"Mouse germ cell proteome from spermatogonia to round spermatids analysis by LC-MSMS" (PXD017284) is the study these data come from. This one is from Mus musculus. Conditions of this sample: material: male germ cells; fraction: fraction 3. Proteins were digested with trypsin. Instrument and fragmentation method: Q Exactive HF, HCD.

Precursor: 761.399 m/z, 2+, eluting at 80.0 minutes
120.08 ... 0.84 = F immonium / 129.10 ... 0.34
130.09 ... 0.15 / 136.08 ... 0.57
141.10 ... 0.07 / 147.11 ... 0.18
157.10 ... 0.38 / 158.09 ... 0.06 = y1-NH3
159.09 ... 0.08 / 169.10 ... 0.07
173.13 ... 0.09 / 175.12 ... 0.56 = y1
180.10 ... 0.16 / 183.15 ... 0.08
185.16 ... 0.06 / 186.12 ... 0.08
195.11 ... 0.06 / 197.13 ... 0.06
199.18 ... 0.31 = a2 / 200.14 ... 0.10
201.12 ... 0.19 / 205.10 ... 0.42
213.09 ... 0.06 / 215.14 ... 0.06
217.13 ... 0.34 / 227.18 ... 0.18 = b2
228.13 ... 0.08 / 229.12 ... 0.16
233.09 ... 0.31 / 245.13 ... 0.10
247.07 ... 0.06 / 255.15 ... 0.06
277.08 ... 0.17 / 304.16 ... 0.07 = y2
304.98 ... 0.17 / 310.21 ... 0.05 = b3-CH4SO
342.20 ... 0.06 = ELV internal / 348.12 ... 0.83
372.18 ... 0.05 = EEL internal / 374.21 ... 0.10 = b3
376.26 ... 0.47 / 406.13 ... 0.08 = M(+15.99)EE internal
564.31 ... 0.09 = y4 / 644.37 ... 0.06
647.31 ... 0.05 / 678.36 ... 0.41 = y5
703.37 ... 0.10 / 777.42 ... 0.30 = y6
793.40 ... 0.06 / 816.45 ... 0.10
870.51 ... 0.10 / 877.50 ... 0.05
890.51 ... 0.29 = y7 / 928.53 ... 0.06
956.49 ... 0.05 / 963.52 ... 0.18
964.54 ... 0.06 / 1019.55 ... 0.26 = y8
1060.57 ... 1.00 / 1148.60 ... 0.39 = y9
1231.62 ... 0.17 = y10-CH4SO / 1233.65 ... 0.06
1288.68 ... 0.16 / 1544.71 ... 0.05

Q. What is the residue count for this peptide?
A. Peptide length = 12 residues.

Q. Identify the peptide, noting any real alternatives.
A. LLM(+15.99)EELVNFIER 99%
Apparently also in the isolation window: TMDLPFLETNALR [z=2] - 233.09 = b2, 348.12 = b3, 703.37 = y6, 963.52 = y8, 1060.57 = y9, 1288.68 = y11